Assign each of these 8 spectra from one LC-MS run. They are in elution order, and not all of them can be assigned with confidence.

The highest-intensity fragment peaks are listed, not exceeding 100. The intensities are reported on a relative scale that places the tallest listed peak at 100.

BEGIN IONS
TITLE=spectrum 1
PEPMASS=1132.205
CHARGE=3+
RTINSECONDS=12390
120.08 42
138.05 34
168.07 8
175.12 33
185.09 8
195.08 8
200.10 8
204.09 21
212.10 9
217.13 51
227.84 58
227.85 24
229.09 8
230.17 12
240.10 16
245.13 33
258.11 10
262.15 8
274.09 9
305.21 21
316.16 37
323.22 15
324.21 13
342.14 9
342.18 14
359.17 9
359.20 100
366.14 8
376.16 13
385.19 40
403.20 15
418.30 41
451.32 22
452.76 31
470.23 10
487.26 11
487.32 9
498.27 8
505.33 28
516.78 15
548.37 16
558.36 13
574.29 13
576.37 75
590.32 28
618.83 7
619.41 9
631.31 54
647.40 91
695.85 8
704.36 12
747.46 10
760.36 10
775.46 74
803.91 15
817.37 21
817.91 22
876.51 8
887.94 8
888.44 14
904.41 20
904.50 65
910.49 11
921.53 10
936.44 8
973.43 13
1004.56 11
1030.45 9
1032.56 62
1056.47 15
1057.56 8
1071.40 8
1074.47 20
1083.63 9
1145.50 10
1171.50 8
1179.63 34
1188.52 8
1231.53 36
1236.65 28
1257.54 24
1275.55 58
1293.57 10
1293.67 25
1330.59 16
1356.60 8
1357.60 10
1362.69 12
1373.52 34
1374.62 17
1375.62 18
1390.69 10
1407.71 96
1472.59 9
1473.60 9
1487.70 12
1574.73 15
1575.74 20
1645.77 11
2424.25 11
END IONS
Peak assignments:
ion	m/z
F immonium	120.08
y1	175.12
internal PS	185.09
internal AQ	200.10
internal NP	212.10
internal PF-CO	217.13
internal GGN	229.09
internal QE-H2O	240.10
internal PF	245.13
internal QE	258.11
y2	262.15
intact tag	305.21
internal PFA	316.16
y3-NH3	342.18
internal NPF	359.17
y3	359.20
internal FGGN	376.16
internal PFAS	403.20
b1	418.30
y4-NH3	470.23
y4	487.26
b2-H2O	487.32
b2	505.33
a3	548.37
b3-H2O	558.36
y5	574.29
b3	576.37
a4	619.41
y6	631.31
b4	647.40
a5	747.46
y7	760.36
b5	775.46
y8	817.37
a6	876.51
y9	904.41
b6	904.50
y10-H3PO4	973.43
a7	1004.56
b7	1032.56
y10	1071.40
y11-H3PO4	1074.47
b8	1179.63
y12-H3PO4	1188.52
b9	1236.65
y13-H3PO4	1275.55
b10	1293.67
y13	1373.52
b11-NH3	1390.69
b11	1407.71
y14	1472.59
y14 13C	1473.60
y15-H3PO4	1487.70
y16-H3PO4	1574.73
y16-H3PO4 13C	1575.74
y17-H3PO4	1645.77
Best candidate: (+304.21)-LSAAQEQFGGNPFASLVSNTS(+79.97)SGEGSQPSR - 0.90; (+304.21)-LSAAQEQFGGNPFASLVSNTSS(+79.97)GEGSQPSR - 0.05

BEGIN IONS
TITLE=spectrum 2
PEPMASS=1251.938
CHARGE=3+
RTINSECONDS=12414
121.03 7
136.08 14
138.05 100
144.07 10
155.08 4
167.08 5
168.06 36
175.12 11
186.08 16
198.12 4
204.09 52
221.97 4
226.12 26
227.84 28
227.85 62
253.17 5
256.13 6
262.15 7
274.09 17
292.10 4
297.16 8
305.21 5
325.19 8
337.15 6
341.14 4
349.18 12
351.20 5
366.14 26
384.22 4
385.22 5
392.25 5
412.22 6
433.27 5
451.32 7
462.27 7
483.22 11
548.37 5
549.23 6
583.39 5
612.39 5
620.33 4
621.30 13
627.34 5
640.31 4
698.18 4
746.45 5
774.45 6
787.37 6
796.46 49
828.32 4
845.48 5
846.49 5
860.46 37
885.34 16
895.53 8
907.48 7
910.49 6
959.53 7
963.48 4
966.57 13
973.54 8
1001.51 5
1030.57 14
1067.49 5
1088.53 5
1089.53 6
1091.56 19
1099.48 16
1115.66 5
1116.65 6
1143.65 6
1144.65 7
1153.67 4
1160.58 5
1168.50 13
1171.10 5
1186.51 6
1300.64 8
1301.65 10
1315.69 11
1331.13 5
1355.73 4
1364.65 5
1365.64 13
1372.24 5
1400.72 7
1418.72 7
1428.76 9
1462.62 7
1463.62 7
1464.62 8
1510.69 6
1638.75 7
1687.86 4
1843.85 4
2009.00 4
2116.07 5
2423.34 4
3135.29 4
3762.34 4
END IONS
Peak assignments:
ion	m/z
y1	175.12
intact tag	305.21
b1	392.25
b3-H3PO4	621.30
y8-CH4SO	796.46
y8	860.46
b5-H2O	885.34
y9-CH4SO	895.53
y9	959.53
y10-CH4SO	966.57
b7-H3PO4	1001.51
y10	1030.57
b8-H3PO4	1088.53
b8-H3PO4 13C	1089.53
b7	1099.48
b8-H2O	1168.50
b8	1186.51
y14-H2O	1400.72
y14	1418.72
b11	1510.69
b12	1638.75
y21	2116.07
Best candidate: (+304.21)-SC(+57.02)S(+79.97)PSPVSPQVQPQ(+0.98)AADTISDSVAVPASLLGM(+15.99)R - 0.80; (+304.21)-SC(+57.02)S(+79.97)PSPVSPQVQPQAADTISDSVAVPASLLGM(+15.99)R as its M+1 isotope - 0.05

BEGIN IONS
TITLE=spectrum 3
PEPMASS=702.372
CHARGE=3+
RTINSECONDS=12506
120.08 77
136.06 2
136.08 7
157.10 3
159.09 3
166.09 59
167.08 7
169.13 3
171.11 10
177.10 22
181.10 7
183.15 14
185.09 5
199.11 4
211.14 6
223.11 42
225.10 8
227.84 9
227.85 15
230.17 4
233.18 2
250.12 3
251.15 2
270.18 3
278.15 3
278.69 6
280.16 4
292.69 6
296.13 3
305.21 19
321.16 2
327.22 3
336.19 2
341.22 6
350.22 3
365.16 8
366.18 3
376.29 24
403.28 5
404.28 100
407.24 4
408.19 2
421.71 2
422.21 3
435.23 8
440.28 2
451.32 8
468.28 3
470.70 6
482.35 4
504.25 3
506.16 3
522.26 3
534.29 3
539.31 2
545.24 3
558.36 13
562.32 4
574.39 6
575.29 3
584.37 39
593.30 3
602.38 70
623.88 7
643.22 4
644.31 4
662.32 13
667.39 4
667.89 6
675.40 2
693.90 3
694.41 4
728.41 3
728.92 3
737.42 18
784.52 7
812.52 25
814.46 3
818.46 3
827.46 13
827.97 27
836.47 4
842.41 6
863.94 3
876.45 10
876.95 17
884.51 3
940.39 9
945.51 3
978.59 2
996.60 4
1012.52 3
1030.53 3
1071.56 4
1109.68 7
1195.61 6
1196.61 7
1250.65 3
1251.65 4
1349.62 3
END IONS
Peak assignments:
ion	m/z
F immonium	120.08
internal PS-CO	157.10
y1	166.09
internal PS-H2O	167.08
internal LG	171.11
internal PT-H2O	181.10
internal PL-CO	183.15
internal PS	185.09
internal PT	199.11
internal PL	211.14
y2	223.11
internal HS	225.10
internal IH	251.15
internal HSA	296.13
intact tag	305.21
y3	336.19
a1	376.29
b1	404.28
internal PSIH	435.23
internal PSIHS	522.26
y5	534.29
a3	574.39
b3-H2O	584.37
internal PSIHSA	593.30
b3	602.38
b9++	623.88
b10++	667.39
b10++ 13C	667.89
b11-H2O++	693.90
b11-H2O++ 13C	694.41
b12-H3PO4++	737.42
a5	784.52
b5	812.52
b14-H3PO4++	836.47
y16-H2O++	842.41
b14-H2O++	876.45
b14-H2O++ 13C	876.95
b7-H2O	978.59
b7	996.60
b8	1109.68
y12-H3PO4	1195.61
y12-H3PO4 13C	1196.61
Best candidate: (+304.21)-VPTPLPSIHSAS(+79.97)PTLGF - 0.90; (+304.21)-VPTPLPSIHS(+79.97)ASPTLGF - 0.10

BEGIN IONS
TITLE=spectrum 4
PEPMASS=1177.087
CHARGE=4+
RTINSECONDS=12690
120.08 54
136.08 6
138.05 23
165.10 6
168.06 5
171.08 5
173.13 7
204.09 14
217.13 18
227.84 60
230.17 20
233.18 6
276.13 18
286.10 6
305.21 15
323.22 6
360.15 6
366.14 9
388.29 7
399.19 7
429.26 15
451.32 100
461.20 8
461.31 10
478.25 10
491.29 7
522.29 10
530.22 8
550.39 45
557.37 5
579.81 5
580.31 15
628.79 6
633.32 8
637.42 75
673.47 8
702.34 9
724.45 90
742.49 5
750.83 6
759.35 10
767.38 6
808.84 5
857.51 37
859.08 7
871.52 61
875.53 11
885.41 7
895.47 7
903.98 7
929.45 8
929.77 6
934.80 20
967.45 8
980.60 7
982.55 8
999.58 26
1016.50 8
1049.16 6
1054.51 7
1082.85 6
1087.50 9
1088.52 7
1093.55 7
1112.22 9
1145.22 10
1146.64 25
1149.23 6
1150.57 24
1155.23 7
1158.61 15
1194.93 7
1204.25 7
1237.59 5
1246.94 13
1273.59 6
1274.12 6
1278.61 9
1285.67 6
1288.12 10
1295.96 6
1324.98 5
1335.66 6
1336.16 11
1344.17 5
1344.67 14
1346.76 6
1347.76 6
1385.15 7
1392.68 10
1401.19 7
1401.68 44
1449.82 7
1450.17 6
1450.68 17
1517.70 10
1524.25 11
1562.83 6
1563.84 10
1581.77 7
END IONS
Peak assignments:
ion	m/z
F immonium	120.08
internal FQ	276.13
intact tag	305.21
b5-H3PO4++	429.26
y1	451.32
b1	461.31
b5++	478.25
y6-H2O++	491.29
b7-H3PO4++	522.29
y2	550.39
b2-NH3	557.37
b8-H3PO4++	579.81
b8-H3PO4++ 13C	580.31
b8++	628.79
y3	637.42
b3	673.47
y4	724.45
b4-H3PO4	742.49
b10++	750.83
b11-H3PO4++	759.35
b5-H3PO4	857.51
y5	871.52
y6-NH3	982.55
y6	999.58
y7	1146.64
b8-H3PO4	1158.61
b19-H3PO4++	1344.17
b19-H3PO4++ 13C	1344.67
y9	1346.76
y9 13C	1347.76
b20-H3PO4++	1401.19
b20-H3PO4++ 13C	1401.68
b20++	1450.17
b20++ 13C	1450.68
b11-H3PO4	1517.70
Best candidate: (+304.21)-RIVS(+79.97)DGEDEDDSFK(+304.21)DTSSINPFNTSLFQFSSVK(+304.21) as its M+1 isotope - 0.85; (+304.21)-RIVS(+79.97)DGEDEDDSFK(+304.21)DTSSINPFN(+0.98)TSLFQFSSVK(+304.21) - 0.10

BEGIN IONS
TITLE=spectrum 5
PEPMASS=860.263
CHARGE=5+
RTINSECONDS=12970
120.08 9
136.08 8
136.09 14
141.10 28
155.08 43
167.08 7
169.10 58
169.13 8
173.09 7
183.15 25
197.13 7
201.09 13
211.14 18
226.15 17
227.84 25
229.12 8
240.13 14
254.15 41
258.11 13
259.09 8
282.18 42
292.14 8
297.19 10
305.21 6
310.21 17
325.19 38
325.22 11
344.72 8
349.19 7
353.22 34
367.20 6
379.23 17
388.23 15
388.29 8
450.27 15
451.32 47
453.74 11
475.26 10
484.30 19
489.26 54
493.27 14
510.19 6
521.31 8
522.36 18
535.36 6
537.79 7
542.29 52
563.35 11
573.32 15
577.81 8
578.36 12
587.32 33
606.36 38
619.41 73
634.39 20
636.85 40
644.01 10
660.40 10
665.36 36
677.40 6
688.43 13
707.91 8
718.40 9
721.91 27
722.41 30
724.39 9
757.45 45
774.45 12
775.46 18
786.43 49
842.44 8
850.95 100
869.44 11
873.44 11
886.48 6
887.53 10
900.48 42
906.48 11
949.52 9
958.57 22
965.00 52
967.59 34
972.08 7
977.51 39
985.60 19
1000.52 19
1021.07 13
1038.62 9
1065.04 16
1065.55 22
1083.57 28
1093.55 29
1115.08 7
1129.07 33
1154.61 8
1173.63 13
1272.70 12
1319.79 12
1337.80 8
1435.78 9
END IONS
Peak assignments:
ion	m/z
F immonium	120.08
y14+++	665.36
b5-H2O	757.45
b5	775.46
y16++	1083.57
b9	1173.63
b10	1272.70
Best candidate: (+304.21)-SVNGLINGNVVPC(+57.02)NGEISGDFLNNPFK(+304.21)QENVLAR as its M+3 isotope - 0.40; (+304.21)-SVNGLINGNVVPC(+57.02)N(+0.98)GEISGDFLNNPFK(+304.21)QENVLAR as its M+2 isotope - 0.05

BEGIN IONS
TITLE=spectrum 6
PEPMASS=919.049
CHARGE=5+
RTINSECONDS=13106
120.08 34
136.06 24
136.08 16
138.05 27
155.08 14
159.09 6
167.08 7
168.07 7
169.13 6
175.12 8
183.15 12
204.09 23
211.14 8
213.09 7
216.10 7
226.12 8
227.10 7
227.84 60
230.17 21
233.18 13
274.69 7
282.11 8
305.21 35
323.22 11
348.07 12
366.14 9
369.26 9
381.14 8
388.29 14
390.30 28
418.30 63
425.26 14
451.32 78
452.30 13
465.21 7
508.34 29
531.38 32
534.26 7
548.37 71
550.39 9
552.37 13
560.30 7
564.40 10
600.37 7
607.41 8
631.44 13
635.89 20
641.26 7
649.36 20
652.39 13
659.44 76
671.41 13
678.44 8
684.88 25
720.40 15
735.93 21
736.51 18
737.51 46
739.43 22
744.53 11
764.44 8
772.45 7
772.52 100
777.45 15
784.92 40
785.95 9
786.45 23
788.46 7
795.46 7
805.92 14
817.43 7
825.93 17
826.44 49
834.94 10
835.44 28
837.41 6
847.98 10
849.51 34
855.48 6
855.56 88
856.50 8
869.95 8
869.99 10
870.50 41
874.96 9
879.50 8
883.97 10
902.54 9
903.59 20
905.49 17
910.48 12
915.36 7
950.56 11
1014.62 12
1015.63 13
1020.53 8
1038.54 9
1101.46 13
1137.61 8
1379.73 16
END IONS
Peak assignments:
ion	m/z
F immonium	120.08
y2++	274.69
intact tag	305.21
a1	390.30
b1	418.30
y5++	425.26
y1	451.32
y2	548.37
b3	652.39
b4	739.43
y5	849.51
b7-H2O	1020.53
b7	1038.54
b8	1137.61
b10	1379.73
Best candidate: (+304.21)-ISFSPDSVLEPSM(+15.99)SS(+79.97)PSDIDSFSQASNVTSQLPGFPK(+304.21) as its M+1 isotope - 0.30; (+304.21)-ISFSPDSVLEPSM(+15.99)SSPSDIDSFSQASNVTS(+79.97)QLPGFPK(+304.21) as its M+1 isotope - 0.15; (+304.21)-ISFSPDSVLEPS(+79.97)M(+15.99)SSPSDIDSFSQASNVTSQLPGFPK(+304.21) as its M+1 isotope - 0.05; (+304.21)-ISFSPDSVLEPSM(+15.99)S(+79.97)SPSDIDSFSQASNVTSQLPGFPK(+304.21) as its M+1 isotope - 0.05

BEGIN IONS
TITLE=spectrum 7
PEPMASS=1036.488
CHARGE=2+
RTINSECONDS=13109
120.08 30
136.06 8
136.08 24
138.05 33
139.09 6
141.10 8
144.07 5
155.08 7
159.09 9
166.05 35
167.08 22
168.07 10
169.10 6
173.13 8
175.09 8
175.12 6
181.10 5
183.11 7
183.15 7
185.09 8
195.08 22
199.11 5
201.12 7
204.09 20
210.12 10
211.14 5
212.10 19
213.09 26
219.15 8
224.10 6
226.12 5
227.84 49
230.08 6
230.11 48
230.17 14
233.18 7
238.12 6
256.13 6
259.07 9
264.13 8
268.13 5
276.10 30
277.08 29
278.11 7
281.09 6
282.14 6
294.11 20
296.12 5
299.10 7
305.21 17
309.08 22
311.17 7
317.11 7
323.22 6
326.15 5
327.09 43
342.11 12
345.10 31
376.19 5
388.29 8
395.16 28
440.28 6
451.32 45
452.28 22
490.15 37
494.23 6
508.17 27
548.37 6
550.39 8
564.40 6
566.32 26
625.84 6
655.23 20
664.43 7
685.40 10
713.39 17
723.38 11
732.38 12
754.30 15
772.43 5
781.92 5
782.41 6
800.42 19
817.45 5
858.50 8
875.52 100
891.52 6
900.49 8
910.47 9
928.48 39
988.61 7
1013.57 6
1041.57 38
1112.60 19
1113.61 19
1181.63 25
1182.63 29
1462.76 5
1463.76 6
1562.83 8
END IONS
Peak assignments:
ion	m/z
F immonium	120.08
y1	166.05
y2-CH4SO	230.11
y2-H2O	276.10
y2-NH3	277.08
y2	294.11
intact tag	305.21
y3	395.16
b1	452.28
y4	494.23
b2	566.32
a3	685.40
b3	713.39
a4	772.43
b4-H2O	782.41
b4	800.42
a5	900.49
b5-H2O	910.47
b5	928.48
a6	1013.57
b6	1041.57
b7	1112.60
b7 13C	1113.61
b8-H3PO4	1181.63
b8-H3PO4 13C	1182.63
Best candidate: (+304.21)-FNFSQLAS(+79.97)PTTVTQM(+15.99) - 0.90

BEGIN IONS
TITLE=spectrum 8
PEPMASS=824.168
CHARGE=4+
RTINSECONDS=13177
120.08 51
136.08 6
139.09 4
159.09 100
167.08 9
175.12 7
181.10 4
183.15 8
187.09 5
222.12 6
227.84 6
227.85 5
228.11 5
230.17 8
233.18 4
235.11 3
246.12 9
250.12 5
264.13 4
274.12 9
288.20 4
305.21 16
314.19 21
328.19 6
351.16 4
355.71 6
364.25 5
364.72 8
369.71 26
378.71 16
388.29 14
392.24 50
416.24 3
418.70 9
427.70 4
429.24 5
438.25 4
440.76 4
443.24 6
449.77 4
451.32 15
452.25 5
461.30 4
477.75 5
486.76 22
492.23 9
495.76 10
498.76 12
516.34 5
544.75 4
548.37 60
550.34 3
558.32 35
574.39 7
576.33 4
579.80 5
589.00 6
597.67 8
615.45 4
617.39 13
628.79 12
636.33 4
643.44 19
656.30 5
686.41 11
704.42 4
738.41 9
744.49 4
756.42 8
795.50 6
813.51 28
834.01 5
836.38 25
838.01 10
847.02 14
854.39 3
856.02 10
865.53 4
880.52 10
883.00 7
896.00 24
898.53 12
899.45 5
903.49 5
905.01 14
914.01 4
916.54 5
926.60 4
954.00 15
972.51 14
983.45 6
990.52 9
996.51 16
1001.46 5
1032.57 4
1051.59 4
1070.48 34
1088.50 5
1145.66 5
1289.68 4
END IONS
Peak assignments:
ion	m/z
F immonium	120.08
W immonium	159.09
internal FS	235.11
internal SW-CO	246.12
internal SW	274.12
intact tag	305.21
a1	364.25
b1	392.24
y6-H3PO4++	449.77
y1	451.32
a2	461.30
y6++	498.76
y2	548.37
b3-H3PO4	558.32
y3-H3PO4	617.39
y11+++	636.33
internal PLK(+304.21)	643.44
b3	656.30
y4-H3PO4	704.42
internal PLK(+304.21)T	744.49
b5-H3PO4	756.42
b5-H2O	836.38
b5	854.39
y6-H3PO4	898.53
y5	899.45
b6-H3PO4	903.49
y11-H3PO4++	905.01
y11++	954.00
b6-H2O	983.45
b7-H3PO4	990.52
y6	996.51
b6	1001.46
b7-H2O	1070.48
b7	1088.50
b9-H3PO4	1289.68
Best candidate: (+304.21)-SPS(+79.97)PTFSWLPLK(+304.21)TS(+79.97)PPSS(+79.97)PK(+304.21) - 0.90; (+304.21)-SPS(+79.97)PTFSWLPLK(+304.21)T(+79.97)SPPSS(+79.97)PK(+304.21) - 0.05

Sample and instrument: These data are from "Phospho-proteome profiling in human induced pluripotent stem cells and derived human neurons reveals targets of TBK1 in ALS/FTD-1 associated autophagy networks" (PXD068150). Sample source (organism): Homo sapiens. The sample: method: TMTpro 18-plex, Orbitrap HCD MS2. The proteins had been digested by trypsin. Precursors were fragmented using HCD.